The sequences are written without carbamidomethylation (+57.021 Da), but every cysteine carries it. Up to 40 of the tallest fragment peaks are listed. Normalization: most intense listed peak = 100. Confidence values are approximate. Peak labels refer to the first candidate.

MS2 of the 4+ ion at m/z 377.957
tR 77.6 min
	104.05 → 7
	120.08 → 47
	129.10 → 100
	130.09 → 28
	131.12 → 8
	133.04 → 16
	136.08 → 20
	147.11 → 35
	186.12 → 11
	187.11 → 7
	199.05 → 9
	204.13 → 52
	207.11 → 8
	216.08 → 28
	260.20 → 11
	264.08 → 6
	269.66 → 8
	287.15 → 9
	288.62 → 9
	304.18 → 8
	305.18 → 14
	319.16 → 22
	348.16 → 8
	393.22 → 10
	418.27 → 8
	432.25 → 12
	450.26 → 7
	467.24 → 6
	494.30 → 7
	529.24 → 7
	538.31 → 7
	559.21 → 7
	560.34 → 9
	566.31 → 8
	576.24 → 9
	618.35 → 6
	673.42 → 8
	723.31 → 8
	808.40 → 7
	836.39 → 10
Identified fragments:
y1: 147.11
y2: 204.13
y3: 319.16
y4: 432.25
y5: 560.34
y10^2+: 618.35
b6: 836.39
y1-H2O: 129.10
y1-NH3: 130.09
y2-H2O: 186.12
y2-NH3: 187.11
a6: 808.40
internal RF: 304.18
internal CMQR: 576.24
immonium M: 104.05
immonium F: 120.08
immonium C(cam): 133.04
First choice: ICMQRFIKIDGK - very high
Calculated mass: 1507.8003 Da; Explained intensity: 64%; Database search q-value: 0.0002; Observed mass: 1507.799 Da; Stretches of unproven order: I1-C2, M3-F6

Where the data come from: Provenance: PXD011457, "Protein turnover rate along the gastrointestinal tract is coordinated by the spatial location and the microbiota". Source organism: Mus musculus. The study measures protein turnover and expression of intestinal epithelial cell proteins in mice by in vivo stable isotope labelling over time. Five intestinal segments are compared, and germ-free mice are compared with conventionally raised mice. Experimental condition: fraction: SAX fraction pH 11. The proteins underwent trypsin digestion. Ions fragmented via HCD.